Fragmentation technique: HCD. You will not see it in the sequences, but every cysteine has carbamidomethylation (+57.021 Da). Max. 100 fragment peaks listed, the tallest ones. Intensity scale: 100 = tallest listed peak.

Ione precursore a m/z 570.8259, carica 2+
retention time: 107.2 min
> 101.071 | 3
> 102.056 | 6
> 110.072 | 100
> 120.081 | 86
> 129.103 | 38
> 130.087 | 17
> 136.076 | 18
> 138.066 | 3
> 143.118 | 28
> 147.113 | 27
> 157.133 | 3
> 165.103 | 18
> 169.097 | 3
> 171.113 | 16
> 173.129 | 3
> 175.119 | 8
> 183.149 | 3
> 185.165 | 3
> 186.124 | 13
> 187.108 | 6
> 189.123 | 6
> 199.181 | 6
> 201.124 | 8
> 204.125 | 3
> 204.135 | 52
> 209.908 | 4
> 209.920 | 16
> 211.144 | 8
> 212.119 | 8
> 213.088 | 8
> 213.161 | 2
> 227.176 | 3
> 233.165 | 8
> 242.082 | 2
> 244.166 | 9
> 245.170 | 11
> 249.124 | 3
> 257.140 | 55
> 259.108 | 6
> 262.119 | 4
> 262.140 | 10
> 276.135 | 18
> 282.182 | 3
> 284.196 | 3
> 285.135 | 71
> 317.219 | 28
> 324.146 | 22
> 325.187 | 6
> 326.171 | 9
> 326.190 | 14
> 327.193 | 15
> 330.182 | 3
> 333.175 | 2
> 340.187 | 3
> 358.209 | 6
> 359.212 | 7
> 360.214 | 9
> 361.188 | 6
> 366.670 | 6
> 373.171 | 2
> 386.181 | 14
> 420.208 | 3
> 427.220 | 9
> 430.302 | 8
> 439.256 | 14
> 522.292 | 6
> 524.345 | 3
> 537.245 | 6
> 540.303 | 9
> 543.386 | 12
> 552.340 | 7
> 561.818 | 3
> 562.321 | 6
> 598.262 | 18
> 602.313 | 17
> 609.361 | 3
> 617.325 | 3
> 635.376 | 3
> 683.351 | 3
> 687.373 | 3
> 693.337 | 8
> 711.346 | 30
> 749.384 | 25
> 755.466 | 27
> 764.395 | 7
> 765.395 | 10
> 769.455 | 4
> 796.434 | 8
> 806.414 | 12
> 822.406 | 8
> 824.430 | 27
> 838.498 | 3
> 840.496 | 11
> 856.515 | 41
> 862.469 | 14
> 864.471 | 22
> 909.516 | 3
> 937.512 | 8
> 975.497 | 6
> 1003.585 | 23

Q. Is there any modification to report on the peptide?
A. No, nothing to report.

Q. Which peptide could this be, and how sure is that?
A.
#1 HFTPDLLLGK (prob. 99%)

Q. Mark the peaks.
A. 147.11 [y1 +K], 204.14 [y2 +G], 317.22 [y3 +L], 430.30 [y4 +L], 543.39 [y5 +L], 755.47 [y7 +PD], 856.52 [y8 +T], 1003.59 [y9 +F], 285.14 [b2 +HF], 386.18 [b3 +T], 598.26 [b5 +PD], 711.35 [b6 +L], 824.43 [b7 +L], 937.51 [b8 +L], 129.10 [y1-H2O], 130.09 [y1-NH3], 186.12 [y2-H2O], 187.11 [y2-NH3], 838.50 [y8-H2O], 693.34 [b6-H2O], 806.41 [b7-H2O], 257.14 [a2], 683.35 [a6], 796.43 [a7], 909.52 [a8], 561.82 [precursor-H2O 2+], 143.12 [int LG-CO], 171.11 [int LG], 199.18 [int LL-CO], 213.09 [int PD], 227.18 [int LL], 249.12 [int FT], 284.20 [int LLG], 326.17 [int PDL], 427.22 [int TPDL], 439.26 [int PDLL], 552.34 [int PDLLL], 609.36 [int PDLLLG], 110.07 [immonium H], 120.08 [immonium F]